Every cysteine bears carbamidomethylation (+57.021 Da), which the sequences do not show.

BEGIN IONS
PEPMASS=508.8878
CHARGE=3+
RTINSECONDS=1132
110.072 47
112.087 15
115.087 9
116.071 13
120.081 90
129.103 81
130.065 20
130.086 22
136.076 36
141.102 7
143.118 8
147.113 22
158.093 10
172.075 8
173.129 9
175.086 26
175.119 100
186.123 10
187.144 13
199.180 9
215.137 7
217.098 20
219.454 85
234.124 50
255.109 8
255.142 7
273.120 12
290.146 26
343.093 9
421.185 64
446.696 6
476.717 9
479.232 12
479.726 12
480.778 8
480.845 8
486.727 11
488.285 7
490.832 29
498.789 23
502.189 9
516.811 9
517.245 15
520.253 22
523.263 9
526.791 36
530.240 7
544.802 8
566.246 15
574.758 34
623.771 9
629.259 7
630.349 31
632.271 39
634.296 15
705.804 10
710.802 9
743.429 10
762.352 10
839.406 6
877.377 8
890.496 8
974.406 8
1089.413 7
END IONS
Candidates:
1. NFDDRDQNVMDR [0.99]
Modifications: none | Molecular formula: C60H93N21O24S | Monoisotopic mass: 1523.6423 Da | Error: -0.5 ppm | Share of listed intensity explained: 42% | Backbone bonds with an ion: 11 of 11 | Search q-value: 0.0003 | Protein: Plasmodium RESA N-terminal domain-containing protein (PF3D7_0801000, Q8IAK9) | Observed mass: 1523.642 Da | Stretches of unproven order: none
Marked peaks: 175.119: y_1 | 120.081: imm(F) | 421.185: y_3 | 234.124: a_2 | 632.271: y_10++ | 574.758: y_9++ | 290.146: y_2 | 520.253: y_4 | 517.245: y_8++ | 634.296: y_5 | 566.246: y_9-NH3++ | 112.087: imm(R-NH3) | 273.120: y_2-NH3 | 762.352: y_6 | 705.804: y_11++ | 158.093: y_1-NH3 | 502.189: internal DDRD | 877.377: y_7

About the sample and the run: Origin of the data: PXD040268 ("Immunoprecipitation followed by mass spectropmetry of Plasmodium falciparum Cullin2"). Derived from Plasmodium falciparum 3D7. The sample: material: asexual blood-stage parasites (saponin-isolated); genotype: PfCullin-2-cDDHA knock-in (HA-tagged); treatment: bait PfCullin-2-HA; extract: anti-HA immunoprecipitate. Peptides were produced with trypsin as the protease. MS instrument: Q Exactive HF | fragmentation: HCD.